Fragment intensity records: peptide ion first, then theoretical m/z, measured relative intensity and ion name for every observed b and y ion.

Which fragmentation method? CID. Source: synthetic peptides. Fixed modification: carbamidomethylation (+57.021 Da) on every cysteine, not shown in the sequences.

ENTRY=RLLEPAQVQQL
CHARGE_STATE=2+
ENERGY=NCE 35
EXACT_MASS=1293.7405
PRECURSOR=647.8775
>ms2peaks
- 260.160   6 y2
- 383.277   9 b3
- 388.219   5 y3
- 404.737   2 b7++
- 454.272   8 b8++
- 487.287   10 y4
- 512.319   50 b4
- 518.301   13 b9++
- 582.330   100 b10++
- 615.346   13 y5
- 680.409   7 b6
- 783.436   36 y7
- 808.468   23 b7
- 907.536   24 b8
- 912.479   7 y8
- 1035.595   25 b9
//

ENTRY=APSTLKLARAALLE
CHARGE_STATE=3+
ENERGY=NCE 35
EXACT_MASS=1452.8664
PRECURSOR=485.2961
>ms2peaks
- 148.060   8 y1
- 169.097   1 b2
- 261.145   5 y2
- 372.224   5 y7++
- 428.766   2 y8++
- 470.261   5 b5
- 516.303   4 y5
- 540.830   5 b11++
- 597.372   37 b12++
- 598.356   36 b6
- 599.880   4 y11++
- 643.396   19 y12++
- 653.914   100 b13++
- 691.922   4 y13++
- 743.441   11 y7
//

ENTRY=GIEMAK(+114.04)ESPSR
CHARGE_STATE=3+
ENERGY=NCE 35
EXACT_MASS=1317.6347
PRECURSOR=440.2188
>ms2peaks
- 171.113   11 b2
- 175.119   1 y1
- 180.106   3 y3++
- 223.622   3 y4++
- 262.151   2 y2
- 288.143   1 y5++
- 300.155   4 b3
- 359.204   24 y3
- 372.689   6 b6++
- 409.212   10 y6++
- 431.196   5 b4
- 446.236   6 y4
- 480.726   9 b8++
- 502.233   9 b5
- 510.251   18 y8++
- 529.253   2 b9++
- 575.278   100 y5
- 744.371   1 b6
- 873.413   1 b7
//

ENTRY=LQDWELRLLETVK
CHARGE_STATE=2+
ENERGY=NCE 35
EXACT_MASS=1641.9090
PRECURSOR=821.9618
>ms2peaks
- 242.150   2 b2
- 246.181   4 y2
- 347.229   30 y3
- 351.723   1 y6++
- 357.177   10 b3
- 429.774   2 y7++
- 471.246   4 b7++
- 476.271   17 y4
- 486.316   9 y8++
- 527.788   9 b8++
- 543.256   2 b4
- 550.837   4 y9++
- 584.330   11 b9++
- 589.356   12 y5
- 643.877   100 y10++
- 648.851   9 b10++
- 672.299   18 b5
- 699.375   21 b11++
- 701.390   38 y11++
- 702.440   20 y6
- 748.909   12 b12++
- 765.420   21 y12++
- 785.383   18 b6
- 858.541   16 y7
- 941.484   32 b7
- 971.625   26 y8
- 1054.568   24 b8
- 1100.667   20 y9
- 1167.652   51 b9
- 1286.747   11 y10
- 1296.695   100 b10
- 1397.742   35 b11
- 1401.774   23 y11
- 1496.811   50 b12
//

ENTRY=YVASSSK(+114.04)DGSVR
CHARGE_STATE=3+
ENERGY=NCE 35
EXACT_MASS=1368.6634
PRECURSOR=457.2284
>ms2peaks
- 263.139   14 b2
- 334.176   1 b3
- 388.206   1 y6++
- 418.241   3 y4
- 419.209   2 b7++
- 431.723   2 y7++
- 475.239   3 y8++
- 476.722   1 b8++
- 518.755   6 y9++
- 533.268   5 y5
- 554.273   100 y10++
- 603.807   4 y11++
//

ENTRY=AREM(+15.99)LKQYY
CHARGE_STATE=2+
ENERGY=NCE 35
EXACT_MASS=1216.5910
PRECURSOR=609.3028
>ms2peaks
- 182.081   6 y1
- 228.146   5 b2
- 309.157   1 b5++
- 345.145   49 y2
- 357.188   6 b3
- 357.695   1 y5++
- 373.205   8 b6++
- 431.212   7 y6++
- 437.234   39 b7++
- 473.203   27 y3
- 495.734   11 y7++
- 504.223   49 b4
- 518.766   96 b8++
- 573.784   5 y8++
- 601.298   11 y4
- 617.308   34 b5
- 714.382   3 y5
- 745.403   100 b6
- 861.417   2 y6
- 873.461   62 b7
- 990.460   3 y7
- 1036.524   2 b8
//

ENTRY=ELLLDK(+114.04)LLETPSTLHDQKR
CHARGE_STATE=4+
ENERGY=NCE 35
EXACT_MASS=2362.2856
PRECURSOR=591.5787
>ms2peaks
- 175.119   1 y1
- 216.140   2 y3++
- 243.134   6 b2
- 342.183   4 y5++
- 356.218   6 b3
- 361.196   13 y9+++
- 394.879   13 y10+++
- 398.725   1 y6++
- 413.737   2 b6++
- 431.272   5 y3
- 437.893   4 y11+++
- 449.249   2 y7++
- 469.302   12 b4
- 470.279   7 b7++
- 475.588   21 y12+++
- 492.765   10 y8++
- 513.283   6 y13+++
- 526.821   13 b8++
- 541.291   94 y9++
- 546.299   5 y4
- 584.329   12 b5
- 591.342   1 b9++
- 606.672   1 b15+++
- 632.338   49 y15+++
- 641.866   5 b10++
- 645.014   1 b16+++
- 656.336   100 y11++
- 670.032   26 y16+++
- 683.358   4 y5
- 687.700   1 b17+++
- 707.727   50 y17+++
- 712.878   62 y12++
- 730.399   3 b18+++
- 733.909   3 b12++
- 745.422   3 y18+++
- 769.420   3 y13++
- 784.432   1 b13++
- 796.442   2 y6
- 826.467   6 b6
- 897.490   1 y7
- 939.551   3 b7
- 984.522   2 y8
//

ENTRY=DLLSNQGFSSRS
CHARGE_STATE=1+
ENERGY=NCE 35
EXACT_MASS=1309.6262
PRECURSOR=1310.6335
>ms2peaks
- 640.305   2 y6
- 768.363   2 y7
- 882.406   3 y8
- 969.438   2 y9
- 1082.522   3 y10
- 1195.607   100 y11
- 1205.591   14 b11
//

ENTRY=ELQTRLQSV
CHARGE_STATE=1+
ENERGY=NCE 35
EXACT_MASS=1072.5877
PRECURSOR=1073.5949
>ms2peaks
- 371.193   2 b3
- 602.362   4 y5
- 628.341   33 b5
- 703.410   12 y6
- 741.425   12 b6
- 831.468   8 y7
- 869.484   11 b7
- 944.552   100 y8
- 956.516   49 b8
//

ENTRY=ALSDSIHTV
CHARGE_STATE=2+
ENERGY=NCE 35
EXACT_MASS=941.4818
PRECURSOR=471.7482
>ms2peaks
- 185.128   24 b2
- 219.134   2 y2
- 272.160   5 b3
- 356.193   8 y3
- 379.688   5 y7++
- 387.187   4 b4
- 413.209   4 b8++
- 436.230   4 y8++
- 556.309   7 y5
- 587.304   5 b6
- 671.336   8 y6
- 724.362   2 b7
- 758.368   100 y7
- 825.410   1 b8
//

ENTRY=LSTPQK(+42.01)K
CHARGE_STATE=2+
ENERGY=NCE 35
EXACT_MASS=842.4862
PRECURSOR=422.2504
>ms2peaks
- 147.113   4 y1
- 201.123   31 b2
- 271.668   5 y4++
- 302.171   5 b3
- 317.218   3 y2
- 322.192   52 y5++
- 365.708   7 y6++
- 445.277   3 y3
- 542.330   100 y4
- 643.377   89 y5
- 697.388   6 b6
- 730.409   15 y6
//